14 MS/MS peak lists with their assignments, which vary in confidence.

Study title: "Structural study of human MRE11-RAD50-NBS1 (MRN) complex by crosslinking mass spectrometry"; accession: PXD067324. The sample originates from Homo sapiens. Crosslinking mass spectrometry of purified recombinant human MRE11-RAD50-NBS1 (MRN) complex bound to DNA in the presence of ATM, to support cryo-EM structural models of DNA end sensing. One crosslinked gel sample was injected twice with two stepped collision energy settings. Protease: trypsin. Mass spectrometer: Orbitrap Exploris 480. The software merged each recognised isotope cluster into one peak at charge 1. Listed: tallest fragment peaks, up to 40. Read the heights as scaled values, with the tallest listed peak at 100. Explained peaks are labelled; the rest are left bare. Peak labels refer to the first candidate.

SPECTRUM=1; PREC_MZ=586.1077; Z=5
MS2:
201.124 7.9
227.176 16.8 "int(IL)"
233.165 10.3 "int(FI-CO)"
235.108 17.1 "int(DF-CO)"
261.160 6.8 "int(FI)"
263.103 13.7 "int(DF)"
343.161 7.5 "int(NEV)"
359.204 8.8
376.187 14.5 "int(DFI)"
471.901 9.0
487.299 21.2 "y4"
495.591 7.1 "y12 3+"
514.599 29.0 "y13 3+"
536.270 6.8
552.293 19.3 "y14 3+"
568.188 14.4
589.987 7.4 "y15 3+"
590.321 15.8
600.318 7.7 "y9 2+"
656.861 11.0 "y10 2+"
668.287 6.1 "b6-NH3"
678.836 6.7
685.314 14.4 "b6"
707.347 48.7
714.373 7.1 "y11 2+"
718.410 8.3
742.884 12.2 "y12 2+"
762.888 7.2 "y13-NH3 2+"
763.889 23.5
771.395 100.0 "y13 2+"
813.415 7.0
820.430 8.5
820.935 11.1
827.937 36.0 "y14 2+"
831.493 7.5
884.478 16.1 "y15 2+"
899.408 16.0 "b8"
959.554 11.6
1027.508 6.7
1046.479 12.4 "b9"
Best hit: LAQENEVDFILLGGDLFHENK[Carbamidomethyl]PSRK (prob. 0.20); LAQENEVDFILLGGDLFH[Carbamidomethyl]ENKPSRK (prob. 0.15)
Same sequence; the site is what is uncertain.
Neutral mass: 2925.502 Da

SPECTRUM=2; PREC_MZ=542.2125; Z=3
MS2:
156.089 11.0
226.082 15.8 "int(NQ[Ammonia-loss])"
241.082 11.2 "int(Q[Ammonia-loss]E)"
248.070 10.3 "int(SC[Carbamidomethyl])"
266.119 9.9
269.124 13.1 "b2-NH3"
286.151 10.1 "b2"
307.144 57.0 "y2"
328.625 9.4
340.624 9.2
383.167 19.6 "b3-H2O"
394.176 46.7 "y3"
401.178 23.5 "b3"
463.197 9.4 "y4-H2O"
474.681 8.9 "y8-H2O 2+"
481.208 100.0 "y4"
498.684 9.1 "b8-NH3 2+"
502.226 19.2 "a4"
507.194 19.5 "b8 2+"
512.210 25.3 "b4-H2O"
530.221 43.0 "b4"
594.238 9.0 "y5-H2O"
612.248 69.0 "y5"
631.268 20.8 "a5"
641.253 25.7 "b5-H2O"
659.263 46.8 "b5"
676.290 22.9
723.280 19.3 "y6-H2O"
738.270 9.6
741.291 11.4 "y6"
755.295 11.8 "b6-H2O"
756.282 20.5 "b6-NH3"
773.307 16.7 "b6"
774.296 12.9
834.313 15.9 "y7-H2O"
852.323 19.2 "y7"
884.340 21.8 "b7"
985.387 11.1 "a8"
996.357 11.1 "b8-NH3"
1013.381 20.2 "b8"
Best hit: ERDEENQ[Ammonia-loss]EMSSC[Carbamidomethyl]K (prob. 0.70)
Neutral mass: 1623.616 Da

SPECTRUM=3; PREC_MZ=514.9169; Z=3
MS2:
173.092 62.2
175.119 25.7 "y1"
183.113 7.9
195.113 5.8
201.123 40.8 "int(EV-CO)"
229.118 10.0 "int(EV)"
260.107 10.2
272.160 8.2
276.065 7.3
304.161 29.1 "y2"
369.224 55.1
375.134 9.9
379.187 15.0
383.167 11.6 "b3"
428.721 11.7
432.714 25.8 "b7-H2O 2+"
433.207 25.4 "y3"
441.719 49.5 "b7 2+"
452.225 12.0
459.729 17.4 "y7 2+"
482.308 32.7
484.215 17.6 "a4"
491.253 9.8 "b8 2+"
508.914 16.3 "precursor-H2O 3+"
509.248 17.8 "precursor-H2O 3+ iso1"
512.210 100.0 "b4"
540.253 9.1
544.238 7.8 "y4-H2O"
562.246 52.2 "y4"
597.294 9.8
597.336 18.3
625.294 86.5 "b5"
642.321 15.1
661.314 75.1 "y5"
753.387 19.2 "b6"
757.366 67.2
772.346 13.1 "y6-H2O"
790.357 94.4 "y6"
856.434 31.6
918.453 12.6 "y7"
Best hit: RN[Ammonia-loss]EELKEVEEER (prob. 0.70)
Neutral mass: 1541.729 Da

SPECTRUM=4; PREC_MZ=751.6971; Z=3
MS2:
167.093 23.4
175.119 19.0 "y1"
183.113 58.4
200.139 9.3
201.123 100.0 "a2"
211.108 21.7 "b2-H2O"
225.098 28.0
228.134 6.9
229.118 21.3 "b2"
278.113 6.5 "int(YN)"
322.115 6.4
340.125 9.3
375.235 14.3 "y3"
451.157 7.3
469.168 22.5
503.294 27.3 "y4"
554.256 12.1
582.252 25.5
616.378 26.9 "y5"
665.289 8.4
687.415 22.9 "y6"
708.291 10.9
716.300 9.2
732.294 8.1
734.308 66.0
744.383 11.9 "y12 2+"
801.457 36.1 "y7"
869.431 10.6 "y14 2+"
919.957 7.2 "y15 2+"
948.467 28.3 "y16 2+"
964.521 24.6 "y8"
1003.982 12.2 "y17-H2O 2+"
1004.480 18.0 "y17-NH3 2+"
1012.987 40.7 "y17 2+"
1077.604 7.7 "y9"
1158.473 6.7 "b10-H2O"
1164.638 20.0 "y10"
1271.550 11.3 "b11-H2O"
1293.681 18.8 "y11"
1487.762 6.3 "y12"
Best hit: EVEGTSYH[Carbamidomethyl]ESLYNALQSLR (prob. 0.90)
Modifications: carbamidomethylation on H8; Share of listed intensity explained: 63%; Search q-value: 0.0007; Neutral mass: 2252.069 Da; Order not fixed by the main ion series: E1-V2, S6-Y7, S17-L18

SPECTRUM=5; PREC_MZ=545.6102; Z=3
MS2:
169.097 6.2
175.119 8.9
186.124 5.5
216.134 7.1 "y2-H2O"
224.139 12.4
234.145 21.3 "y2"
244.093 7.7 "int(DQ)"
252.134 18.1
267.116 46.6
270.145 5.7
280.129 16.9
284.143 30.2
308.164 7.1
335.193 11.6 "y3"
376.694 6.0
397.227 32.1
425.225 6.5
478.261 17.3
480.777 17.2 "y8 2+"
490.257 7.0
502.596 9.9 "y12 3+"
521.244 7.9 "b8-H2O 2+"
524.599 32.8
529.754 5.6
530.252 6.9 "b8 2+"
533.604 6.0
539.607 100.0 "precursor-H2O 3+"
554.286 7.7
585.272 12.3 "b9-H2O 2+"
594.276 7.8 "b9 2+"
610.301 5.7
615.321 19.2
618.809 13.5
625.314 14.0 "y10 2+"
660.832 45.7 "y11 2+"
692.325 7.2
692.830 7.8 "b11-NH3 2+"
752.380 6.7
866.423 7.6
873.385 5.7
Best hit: EK[Carbamidomethyl]AC[Carbamidomethyl]EIRDQITSK (prob. 0.55); [Carbamidomethyl]-EKAC[Carbamidomethyl]EIRDQITSK (prob. 0.10); E[Carbamidomethyl]KAC[Carbamidomethyl]EIRDQITSK (prob. 0.10)
Same sequence; the site is what is uncertain.
Neutral mass: 1633.809 Da

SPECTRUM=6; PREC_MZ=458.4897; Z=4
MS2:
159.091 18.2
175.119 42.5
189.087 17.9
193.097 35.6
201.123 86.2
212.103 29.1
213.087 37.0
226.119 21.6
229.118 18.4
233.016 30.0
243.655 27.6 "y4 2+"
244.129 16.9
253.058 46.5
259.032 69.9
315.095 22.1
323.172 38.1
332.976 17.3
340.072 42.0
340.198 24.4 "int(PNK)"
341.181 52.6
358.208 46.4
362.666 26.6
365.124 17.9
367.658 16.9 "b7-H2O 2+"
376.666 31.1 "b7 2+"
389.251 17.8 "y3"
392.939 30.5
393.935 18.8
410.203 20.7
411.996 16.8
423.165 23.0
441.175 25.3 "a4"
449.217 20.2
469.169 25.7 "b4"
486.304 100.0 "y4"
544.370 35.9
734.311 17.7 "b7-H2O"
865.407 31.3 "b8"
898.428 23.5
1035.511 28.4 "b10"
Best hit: HSDELTS[Dehydrated]LLGYFPNKK (prob. 0.20); HSDELT[Dehydrated]SLLGYFPNKK (prob. 0.20)
Same sequence; the site is what is uncertain.
Neutral mass: 1829.930 Da

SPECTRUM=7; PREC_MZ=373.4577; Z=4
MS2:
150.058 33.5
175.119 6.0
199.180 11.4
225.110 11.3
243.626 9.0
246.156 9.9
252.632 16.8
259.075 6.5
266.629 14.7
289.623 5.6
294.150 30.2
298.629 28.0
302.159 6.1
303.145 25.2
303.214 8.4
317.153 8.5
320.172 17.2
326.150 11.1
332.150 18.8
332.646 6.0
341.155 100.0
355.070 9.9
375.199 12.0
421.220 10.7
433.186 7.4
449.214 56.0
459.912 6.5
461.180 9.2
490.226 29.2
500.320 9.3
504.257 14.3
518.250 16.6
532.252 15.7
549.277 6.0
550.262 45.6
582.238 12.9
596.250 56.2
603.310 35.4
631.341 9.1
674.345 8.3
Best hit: unidentified
Neutral mass: 1489.802 Da

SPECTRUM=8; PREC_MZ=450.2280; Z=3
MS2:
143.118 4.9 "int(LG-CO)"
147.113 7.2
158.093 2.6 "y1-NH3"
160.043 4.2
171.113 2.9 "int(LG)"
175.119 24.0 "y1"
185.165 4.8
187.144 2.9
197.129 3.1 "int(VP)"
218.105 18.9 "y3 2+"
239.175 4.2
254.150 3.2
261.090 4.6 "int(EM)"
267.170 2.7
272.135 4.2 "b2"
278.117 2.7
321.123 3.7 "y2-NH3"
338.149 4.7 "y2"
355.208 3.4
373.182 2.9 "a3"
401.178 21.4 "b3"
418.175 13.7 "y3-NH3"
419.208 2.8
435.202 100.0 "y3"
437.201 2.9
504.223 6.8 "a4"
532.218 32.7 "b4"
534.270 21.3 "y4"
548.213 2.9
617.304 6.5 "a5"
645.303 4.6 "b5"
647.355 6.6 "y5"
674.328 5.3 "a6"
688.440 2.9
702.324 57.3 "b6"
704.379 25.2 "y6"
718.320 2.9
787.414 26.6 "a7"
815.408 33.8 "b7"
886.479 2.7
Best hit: RDEMLGLVPM[Dioxidation]R (prob. 0.90)
Modifications: dioxidation on M10; Share of listed intensity explained: 89%; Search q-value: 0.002; Neutral mass: 1347.662 Da; Order not fixed by the main ion series: R1-D2

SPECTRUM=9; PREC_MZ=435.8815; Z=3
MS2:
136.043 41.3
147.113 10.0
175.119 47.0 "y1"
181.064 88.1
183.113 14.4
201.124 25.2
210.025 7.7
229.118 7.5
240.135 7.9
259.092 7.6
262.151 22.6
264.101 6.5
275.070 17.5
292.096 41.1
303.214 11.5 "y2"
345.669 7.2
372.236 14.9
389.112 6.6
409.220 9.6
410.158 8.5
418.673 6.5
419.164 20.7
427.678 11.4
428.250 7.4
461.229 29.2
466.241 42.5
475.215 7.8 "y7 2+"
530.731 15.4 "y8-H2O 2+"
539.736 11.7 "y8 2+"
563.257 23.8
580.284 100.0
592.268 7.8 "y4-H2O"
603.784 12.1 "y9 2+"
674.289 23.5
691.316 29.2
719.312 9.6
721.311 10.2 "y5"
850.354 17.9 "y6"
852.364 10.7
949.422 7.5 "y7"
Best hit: VKEVEE[Dehydrated]M[Oxidation]C[Carbamidomethyl]KR (prob. 0.70); VKEVE[Dehydrated]EM[Oxidation]C[Carbamidomethyl]KR (prob. 0.20)
Same sequence; the site is what is uncertain.
Neutral mass: 1304.623 Da

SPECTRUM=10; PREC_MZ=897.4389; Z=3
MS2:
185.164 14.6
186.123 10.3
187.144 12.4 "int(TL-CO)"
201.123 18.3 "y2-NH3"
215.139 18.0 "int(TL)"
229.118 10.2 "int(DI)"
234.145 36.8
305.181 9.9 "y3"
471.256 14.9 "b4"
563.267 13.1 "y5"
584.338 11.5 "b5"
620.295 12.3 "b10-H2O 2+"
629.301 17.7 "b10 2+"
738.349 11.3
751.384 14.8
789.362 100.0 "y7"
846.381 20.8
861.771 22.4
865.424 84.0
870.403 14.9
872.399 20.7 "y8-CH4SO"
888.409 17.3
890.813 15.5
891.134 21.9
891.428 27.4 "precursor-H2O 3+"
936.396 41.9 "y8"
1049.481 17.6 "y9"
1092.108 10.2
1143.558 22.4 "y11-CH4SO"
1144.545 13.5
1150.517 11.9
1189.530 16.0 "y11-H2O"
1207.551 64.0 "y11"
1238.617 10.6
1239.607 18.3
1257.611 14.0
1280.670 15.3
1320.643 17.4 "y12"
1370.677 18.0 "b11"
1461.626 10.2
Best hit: LKNDIE[Carbamidomethyl]EQETLLGTIM[Oxidation]PEEESAK (prob. 0.25); LKNDIEEQE[Carbamidomethyl]TLLGTIM[Oxidation]PEEESAK (prob. 0.25); LKNDIEE[Carbamidomethyl]QETLLGTIM[Oxidation]PEEESAK (prob. 0.25)
Same sequence; the site is what is uncertain.
Neutral mass: 2689.295 Da

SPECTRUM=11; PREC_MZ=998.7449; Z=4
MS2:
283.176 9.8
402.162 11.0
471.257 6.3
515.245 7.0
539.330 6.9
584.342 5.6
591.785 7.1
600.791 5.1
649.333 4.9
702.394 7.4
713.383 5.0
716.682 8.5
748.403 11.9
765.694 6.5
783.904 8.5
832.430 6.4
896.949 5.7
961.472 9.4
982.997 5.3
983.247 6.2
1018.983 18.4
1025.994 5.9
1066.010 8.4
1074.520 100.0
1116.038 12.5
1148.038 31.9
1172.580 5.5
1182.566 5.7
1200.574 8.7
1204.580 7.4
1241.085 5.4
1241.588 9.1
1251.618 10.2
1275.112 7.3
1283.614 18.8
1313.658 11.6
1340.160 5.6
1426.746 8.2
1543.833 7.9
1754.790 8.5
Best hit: not identified
Neutral mass: 3990.950 Da

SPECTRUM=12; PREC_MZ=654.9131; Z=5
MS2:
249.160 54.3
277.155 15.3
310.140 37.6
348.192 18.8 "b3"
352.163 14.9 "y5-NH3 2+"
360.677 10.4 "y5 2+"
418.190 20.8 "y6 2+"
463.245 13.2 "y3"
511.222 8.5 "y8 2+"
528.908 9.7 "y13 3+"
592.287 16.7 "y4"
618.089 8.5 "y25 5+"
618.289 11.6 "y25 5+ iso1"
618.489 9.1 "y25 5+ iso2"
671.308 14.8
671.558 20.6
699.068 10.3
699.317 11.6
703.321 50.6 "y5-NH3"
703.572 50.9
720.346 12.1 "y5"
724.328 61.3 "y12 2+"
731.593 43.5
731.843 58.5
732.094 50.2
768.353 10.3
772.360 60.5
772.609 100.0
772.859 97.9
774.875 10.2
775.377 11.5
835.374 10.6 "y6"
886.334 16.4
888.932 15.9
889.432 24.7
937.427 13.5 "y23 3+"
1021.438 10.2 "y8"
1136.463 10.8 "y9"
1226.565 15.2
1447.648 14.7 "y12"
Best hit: ALYLQQRPEDETELHPTLN[Deamidated]ADDQEC[Carbamidomethyl]KR (prob. 0.90)
Modifications: deamidation on N19 and carbamidomethylation on C25; Share of listed intensity explained: 31%; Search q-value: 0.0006; Neutral mass: 3269.529 Da; Order not fixed by the main ion series: A1-L2, Q5-L14, P16-L18, A20-D21, C25-R27

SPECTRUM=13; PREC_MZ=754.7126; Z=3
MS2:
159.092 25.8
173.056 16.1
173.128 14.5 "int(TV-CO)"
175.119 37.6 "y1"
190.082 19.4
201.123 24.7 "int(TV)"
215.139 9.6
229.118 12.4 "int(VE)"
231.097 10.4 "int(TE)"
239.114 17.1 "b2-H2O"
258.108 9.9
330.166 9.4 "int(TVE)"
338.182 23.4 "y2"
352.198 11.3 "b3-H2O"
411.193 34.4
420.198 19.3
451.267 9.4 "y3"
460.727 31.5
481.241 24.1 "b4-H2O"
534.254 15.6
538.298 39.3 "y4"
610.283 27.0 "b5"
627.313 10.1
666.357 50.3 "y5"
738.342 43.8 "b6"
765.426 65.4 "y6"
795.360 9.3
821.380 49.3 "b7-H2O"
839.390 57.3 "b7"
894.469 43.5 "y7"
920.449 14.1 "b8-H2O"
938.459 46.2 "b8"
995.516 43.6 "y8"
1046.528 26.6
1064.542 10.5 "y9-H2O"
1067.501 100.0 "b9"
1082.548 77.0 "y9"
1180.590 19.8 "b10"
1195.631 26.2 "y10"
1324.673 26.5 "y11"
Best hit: QQLEE[Dehydrated]QTVELSTEVQSLYR (prob. 0.35); QQLE[Dehydrated]EQTVELSTEVQSLYR (prob. 0.30); QQLEEQT[Dehydrated]VELSTEVQSLYR (prob. 0.20)
Same sequence; the site is what is uncertain.
Neutral mass: 2261.116 Da

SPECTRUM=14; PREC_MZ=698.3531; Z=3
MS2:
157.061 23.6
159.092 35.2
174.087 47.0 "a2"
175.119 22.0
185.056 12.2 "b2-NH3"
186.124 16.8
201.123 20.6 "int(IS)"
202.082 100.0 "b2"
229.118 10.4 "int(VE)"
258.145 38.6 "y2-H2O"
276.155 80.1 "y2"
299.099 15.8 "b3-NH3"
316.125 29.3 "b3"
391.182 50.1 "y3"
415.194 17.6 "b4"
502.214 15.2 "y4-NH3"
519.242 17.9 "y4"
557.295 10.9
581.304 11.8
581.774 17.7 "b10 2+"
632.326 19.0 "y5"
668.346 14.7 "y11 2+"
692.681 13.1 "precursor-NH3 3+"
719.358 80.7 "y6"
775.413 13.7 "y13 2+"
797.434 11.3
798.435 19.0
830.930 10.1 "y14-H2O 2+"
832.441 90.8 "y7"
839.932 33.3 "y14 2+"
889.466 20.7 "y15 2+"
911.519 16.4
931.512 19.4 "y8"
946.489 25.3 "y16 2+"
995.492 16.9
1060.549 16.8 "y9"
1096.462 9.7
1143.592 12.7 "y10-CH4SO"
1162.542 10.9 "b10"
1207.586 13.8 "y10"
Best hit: NSNVETLKM[Oxidation]EVISLQN[Deamidated]EK (prob. 0.99)
Modifications: oxidation on M9 and deamidation on N16; Share of listed intensity explained: 82%; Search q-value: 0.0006; Neutral mass: 2092.037 Da; Order not fixed by the main ion series: N1-S2, T6-L7, E17-K18